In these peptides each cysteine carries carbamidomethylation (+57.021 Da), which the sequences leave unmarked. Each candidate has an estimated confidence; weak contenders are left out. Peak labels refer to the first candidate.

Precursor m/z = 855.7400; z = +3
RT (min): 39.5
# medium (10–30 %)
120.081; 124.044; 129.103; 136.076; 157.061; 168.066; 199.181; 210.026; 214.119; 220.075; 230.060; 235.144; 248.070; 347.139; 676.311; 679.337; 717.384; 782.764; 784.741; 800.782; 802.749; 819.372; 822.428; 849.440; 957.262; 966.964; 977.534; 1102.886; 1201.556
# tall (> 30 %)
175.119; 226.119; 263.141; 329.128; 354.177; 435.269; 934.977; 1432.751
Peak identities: 175.119 = y1, 435.269 = y3, 679.337 = y5, 849.440 = y7, 977.534 = y8, 1432.751 = y12, 966.964 = y16++, 248.070 = b2, 347.139 = b3, 934.977 = y16-CH4SO++, 230.060 = b2-H2O, 329.128 = b3-H2O, 220.075 = a2, 214.119 = int. VN, 226.119 = int. PQ, 354.177 = int. PQQ, 120.081 = imm. F
ID: CSVNATPQQM(ox)PQTEKAVEDFLR, probability 90%
Molecular formula: C107H173N31O38S2 | Protein's organism: Homo sapiens | Measured neutral mass: 2564.198 Da

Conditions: The biological material was derived from Homo sapiens. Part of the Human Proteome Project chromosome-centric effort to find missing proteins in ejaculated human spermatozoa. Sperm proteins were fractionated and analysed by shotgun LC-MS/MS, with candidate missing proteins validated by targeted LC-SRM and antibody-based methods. Sample conditions: material: ejaculated spermatozoa. Proteolytic enzyme: trypsin. Frag. method: HCD.